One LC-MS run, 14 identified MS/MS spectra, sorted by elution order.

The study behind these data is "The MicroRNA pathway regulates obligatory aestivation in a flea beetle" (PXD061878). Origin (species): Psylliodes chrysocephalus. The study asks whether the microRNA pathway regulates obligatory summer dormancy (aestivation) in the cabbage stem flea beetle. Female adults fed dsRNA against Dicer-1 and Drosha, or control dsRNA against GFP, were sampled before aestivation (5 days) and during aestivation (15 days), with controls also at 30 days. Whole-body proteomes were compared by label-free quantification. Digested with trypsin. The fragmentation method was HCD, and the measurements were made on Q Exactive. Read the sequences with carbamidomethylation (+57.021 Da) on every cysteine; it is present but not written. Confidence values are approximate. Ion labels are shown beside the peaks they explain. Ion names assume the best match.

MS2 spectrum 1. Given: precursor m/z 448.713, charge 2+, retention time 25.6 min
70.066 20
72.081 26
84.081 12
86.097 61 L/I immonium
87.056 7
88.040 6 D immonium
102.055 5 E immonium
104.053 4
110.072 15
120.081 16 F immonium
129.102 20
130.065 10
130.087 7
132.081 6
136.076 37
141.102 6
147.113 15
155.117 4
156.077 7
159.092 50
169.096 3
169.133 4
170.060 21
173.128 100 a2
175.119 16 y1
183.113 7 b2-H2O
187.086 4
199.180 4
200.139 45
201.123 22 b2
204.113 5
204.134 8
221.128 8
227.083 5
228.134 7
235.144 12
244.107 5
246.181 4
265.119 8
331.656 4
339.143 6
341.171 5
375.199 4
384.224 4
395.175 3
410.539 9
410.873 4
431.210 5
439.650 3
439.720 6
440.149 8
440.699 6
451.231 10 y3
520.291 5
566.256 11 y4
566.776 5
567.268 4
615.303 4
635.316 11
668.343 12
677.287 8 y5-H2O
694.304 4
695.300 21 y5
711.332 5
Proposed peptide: SLEDFER selected as M+1 [good, 90%]
Modifications: none | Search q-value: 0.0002

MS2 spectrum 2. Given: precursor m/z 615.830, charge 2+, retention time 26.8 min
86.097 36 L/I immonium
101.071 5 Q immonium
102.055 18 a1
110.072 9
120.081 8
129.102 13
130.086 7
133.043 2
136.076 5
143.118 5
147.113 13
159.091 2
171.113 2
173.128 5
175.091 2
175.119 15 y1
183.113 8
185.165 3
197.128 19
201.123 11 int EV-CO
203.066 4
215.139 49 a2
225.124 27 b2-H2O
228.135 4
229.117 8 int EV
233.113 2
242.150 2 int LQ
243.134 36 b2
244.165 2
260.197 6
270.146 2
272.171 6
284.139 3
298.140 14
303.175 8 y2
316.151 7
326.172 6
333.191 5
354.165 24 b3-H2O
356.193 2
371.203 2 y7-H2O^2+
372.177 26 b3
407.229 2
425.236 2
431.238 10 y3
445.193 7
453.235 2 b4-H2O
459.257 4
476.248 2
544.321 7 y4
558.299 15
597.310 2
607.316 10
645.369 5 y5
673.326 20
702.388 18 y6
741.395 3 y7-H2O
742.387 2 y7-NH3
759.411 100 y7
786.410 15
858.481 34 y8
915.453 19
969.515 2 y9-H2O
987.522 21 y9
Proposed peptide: ELEVGGTLQQR selected as M+1 [firm, 99%]
Modifications: none | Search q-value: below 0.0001

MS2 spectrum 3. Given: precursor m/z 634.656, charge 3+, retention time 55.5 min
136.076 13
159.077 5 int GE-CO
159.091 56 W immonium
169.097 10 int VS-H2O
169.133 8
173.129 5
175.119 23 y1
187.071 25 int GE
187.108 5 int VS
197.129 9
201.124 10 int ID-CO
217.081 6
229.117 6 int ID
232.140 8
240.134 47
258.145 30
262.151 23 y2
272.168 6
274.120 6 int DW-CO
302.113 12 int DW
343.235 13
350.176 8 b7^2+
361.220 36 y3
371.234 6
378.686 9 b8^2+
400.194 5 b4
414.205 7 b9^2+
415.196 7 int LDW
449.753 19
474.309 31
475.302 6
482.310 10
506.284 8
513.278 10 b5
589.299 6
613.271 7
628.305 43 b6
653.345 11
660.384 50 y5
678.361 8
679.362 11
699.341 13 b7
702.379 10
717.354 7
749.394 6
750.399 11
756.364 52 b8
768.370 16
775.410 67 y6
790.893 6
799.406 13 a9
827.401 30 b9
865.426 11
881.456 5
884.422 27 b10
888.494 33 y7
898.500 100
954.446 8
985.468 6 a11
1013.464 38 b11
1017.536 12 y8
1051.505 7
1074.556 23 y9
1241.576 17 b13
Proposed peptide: RGEGIDAGAGELDWIVSR selected as M+1 [firm, 99%]
Modifications: none | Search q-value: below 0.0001

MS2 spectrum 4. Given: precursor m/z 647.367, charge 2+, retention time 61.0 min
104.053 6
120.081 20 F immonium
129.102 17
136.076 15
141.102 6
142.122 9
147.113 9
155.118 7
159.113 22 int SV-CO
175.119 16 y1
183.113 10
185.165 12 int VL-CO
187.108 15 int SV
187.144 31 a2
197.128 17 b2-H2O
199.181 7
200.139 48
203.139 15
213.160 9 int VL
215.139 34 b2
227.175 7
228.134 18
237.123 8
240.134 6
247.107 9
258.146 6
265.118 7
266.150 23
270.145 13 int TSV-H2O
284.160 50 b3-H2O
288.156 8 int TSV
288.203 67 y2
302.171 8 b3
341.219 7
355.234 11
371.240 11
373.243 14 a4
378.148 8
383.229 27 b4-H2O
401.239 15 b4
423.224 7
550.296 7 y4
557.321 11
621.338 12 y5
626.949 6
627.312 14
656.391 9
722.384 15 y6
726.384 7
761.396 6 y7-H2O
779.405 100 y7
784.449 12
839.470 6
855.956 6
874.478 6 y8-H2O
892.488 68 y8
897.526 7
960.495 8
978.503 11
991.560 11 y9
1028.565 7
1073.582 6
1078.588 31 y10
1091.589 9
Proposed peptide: LTSVLGTAFDLR selected as M+1 [firm, 99%]
Modifications: none | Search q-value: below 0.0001

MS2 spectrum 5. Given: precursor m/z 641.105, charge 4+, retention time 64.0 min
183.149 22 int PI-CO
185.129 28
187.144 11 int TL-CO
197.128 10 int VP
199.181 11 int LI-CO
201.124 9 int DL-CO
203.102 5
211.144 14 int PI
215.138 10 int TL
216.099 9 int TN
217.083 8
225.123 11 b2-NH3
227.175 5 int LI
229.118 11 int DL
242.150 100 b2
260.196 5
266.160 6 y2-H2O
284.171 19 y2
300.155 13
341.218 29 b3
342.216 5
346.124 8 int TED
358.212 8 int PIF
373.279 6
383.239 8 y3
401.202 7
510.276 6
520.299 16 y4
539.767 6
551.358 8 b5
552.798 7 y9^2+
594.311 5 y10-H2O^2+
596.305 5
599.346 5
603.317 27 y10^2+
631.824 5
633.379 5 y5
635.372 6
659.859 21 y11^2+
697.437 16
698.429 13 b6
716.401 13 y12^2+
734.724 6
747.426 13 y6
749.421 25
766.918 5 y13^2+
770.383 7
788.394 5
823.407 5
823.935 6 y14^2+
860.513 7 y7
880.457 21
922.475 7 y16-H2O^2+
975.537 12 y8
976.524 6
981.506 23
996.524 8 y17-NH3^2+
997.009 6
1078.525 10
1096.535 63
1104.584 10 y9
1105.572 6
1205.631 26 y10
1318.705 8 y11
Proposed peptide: LQVPIFTNNTLITEDLNIHVHK selected as M+2 [firm, 98%]
Modifications: none | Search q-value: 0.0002

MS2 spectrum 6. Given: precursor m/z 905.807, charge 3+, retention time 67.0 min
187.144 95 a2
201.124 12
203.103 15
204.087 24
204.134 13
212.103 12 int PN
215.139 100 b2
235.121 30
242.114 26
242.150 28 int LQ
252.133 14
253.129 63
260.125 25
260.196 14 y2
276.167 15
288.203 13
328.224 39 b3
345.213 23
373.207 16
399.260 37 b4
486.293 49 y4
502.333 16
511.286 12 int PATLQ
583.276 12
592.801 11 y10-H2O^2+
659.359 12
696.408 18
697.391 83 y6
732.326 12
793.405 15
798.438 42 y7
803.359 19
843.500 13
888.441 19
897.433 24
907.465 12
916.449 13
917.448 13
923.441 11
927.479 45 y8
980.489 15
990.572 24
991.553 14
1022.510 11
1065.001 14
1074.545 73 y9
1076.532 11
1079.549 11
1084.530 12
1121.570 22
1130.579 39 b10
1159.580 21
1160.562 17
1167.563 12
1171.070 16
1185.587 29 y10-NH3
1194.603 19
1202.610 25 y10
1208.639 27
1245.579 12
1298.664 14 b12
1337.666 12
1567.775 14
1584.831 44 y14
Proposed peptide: TIIAMEN(+0.98)DKIPATLQFETPNPEIK selected as M+1 [good, 90%]
Modifications: deamidation on N7

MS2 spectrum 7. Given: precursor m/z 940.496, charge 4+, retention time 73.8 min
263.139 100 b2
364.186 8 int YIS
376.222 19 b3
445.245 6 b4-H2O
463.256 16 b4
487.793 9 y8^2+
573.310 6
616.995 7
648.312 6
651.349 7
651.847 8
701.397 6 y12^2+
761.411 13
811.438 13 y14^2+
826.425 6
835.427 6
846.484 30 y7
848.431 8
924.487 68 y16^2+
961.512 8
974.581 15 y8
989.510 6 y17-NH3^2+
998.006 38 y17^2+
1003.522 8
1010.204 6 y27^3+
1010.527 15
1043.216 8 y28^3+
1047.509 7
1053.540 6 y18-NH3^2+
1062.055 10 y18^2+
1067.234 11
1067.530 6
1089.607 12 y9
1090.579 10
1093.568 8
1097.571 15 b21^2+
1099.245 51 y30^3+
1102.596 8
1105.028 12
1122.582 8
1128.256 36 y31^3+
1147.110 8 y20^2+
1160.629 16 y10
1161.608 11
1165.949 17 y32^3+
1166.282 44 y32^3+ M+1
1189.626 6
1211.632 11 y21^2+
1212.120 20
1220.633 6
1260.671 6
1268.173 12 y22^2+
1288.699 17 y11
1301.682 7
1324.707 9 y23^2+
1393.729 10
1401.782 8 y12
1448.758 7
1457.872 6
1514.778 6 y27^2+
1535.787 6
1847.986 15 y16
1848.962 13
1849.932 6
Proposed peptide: VYISPAVGDAHLLEVAQFPEGYIQADKPSQFIVR selected as M+1 [firm, 99%]
Modifications: none | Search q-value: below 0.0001

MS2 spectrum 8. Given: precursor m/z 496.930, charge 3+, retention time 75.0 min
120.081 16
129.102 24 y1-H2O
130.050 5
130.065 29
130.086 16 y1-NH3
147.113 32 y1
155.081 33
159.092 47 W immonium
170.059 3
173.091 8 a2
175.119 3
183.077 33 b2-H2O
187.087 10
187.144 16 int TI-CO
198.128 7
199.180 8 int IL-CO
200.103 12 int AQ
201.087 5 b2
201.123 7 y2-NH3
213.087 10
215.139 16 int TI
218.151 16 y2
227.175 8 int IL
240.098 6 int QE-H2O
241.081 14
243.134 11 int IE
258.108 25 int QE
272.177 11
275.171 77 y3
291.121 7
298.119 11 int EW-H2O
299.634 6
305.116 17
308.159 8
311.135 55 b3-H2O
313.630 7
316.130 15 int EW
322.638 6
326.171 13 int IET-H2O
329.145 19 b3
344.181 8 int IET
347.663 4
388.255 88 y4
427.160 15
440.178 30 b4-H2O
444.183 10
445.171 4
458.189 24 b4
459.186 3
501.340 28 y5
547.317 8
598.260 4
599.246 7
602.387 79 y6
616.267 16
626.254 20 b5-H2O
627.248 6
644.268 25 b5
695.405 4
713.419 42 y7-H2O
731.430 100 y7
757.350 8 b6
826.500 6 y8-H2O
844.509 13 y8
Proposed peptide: EAQEWIETILGAK selected as M+1 [firm, 99%]
Modifications: none | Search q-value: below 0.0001

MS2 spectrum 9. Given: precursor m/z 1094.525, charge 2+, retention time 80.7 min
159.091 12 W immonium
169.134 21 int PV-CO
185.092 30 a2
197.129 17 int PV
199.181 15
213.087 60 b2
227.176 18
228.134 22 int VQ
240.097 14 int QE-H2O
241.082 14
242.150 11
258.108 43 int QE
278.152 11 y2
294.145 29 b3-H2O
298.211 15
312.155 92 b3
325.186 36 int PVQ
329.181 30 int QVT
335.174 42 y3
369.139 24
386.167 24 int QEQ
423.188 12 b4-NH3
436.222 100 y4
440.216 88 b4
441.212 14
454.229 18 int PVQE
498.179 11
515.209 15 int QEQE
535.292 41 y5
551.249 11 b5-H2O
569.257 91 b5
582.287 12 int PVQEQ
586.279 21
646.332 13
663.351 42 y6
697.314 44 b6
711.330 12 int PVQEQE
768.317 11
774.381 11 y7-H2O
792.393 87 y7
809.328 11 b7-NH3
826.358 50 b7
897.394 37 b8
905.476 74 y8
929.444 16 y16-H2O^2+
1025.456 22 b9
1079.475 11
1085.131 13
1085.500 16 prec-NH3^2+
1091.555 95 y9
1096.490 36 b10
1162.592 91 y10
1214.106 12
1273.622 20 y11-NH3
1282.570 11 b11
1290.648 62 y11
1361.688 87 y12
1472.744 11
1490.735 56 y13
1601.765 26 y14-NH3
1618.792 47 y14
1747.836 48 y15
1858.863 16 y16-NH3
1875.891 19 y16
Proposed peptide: DPVQEQEAQAWIEQVTGMK selected as M+1 [firm, 99%]
Modifications: none | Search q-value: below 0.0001

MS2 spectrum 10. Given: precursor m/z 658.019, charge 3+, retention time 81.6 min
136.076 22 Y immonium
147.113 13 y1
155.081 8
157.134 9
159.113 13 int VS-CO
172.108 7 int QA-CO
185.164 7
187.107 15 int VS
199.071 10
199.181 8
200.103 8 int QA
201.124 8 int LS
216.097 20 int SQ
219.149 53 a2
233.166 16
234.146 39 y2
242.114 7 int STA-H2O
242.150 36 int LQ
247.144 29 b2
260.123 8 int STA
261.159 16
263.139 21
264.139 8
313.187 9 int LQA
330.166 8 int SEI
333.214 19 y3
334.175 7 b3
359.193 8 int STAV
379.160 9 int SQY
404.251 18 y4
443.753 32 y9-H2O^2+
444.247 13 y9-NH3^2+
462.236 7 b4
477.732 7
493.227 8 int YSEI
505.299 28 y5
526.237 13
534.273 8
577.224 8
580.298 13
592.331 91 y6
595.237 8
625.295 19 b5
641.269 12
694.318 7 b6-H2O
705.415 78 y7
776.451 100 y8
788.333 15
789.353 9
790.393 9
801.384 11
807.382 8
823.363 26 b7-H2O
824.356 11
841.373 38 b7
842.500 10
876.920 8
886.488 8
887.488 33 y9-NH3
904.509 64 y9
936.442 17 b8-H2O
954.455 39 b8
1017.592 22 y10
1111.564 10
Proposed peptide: VFSQYSEILQALSTAVSK selected as M+1 [firm, 99%]
Modifications: none | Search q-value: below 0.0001

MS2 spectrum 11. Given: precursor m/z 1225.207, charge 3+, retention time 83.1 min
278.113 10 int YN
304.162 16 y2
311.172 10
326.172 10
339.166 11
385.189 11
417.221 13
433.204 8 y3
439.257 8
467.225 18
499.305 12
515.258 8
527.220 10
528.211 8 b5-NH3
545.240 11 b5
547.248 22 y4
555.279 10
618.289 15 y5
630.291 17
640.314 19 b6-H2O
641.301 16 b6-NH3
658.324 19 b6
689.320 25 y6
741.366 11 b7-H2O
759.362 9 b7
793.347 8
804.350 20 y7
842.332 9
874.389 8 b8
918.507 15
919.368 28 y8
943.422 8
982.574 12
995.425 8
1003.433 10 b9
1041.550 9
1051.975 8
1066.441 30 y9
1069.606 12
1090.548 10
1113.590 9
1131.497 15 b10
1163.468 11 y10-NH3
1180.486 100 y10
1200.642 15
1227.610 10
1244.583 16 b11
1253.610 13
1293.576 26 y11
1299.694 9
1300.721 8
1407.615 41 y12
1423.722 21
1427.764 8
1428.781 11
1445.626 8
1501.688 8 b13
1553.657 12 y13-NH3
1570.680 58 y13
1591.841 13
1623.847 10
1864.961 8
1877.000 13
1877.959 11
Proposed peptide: EMGLNITDEQIQEMENNIYNINFDDAANEER selected as M+1 [firm, 98%]
Modifications: none | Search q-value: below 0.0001

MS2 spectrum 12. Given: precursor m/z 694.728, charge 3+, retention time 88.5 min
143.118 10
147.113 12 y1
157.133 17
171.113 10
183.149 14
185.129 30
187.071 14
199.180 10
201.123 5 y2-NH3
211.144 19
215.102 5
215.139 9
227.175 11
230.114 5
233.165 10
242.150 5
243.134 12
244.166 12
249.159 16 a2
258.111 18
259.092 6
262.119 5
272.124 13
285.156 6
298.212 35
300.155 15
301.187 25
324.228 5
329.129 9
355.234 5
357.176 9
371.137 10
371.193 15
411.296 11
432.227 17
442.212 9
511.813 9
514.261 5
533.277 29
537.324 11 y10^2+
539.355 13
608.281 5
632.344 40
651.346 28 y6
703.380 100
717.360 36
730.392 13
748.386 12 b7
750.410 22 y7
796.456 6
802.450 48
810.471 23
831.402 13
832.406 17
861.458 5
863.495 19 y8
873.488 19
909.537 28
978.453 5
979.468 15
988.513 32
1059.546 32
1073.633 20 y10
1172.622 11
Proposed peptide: IYADATLIFPLIVGQTFAK selected as M+1 [good, 90%]
Modifications: none | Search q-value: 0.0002

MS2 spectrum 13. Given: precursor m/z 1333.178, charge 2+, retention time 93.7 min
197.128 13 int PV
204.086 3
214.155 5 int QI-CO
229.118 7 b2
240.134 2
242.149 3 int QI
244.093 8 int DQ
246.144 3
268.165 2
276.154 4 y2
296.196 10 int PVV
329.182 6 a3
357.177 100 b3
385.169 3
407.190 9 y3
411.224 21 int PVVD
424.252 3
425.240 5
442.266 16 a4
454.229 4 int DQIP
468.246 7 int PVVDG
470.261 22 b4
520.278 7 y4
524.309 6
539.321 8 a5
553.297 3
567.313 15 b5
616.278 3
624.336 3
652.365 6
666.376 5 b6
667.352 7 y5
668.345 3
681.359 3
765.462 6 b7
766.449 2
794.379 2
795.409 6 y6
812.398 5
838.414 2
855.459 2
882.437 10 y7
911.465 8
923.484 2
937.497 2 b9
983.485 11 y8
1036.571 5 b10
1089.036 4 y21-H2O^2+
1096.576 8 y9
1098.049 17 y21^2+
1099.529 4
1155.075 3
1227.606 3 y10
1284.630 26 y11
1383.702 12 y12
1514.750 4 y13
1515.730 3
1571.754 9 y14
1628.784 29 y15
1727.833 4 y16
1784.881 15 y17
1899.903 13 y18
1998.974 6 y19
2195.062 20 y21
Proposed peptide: LDQIPVVDGVGGMVGMLTSQFLMEK selected as M+1 [firm, 99%]
Modifications: none | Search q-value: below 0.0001

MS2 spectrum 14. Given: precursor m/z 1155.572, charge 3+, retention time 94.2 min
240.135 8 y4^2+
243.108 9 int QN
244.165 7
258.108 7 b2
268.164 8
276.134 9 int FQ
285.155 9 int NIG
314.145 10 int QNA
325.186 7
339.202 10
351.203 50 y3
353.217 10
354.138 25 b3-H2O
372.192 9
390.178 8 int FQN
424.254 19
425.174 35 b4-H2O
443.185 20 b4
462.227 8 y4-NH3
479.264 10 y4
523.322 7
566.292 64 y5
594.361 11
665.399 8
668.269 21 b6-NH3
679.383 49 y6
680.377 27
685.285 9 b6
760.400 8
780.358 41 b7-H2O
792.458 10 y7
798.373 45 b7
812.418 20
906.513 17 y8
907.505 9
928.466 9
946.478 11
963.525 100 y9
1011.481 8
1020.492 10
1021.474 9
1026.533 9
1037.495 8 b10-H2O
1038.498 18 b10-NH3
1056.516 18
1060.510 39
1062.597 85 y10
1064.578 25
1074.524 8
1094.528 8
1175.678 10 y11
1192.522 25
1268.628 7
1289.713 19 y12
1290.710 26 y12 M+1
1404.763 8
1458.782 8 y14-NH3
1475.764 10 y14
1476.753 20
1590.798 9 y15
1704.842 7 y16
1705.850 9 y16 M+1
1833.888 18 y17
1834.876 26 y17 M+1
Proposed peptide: EQNAQNIGSIFQNALENDGENIVGNILSQFGK selected as M+3 [good, 85%]; alternatively EQNAQNIGSIFQNALENDGEN(+0.98)IVGNILSQFGK selected as M+2 [speculative, 5%]
Modifications: none | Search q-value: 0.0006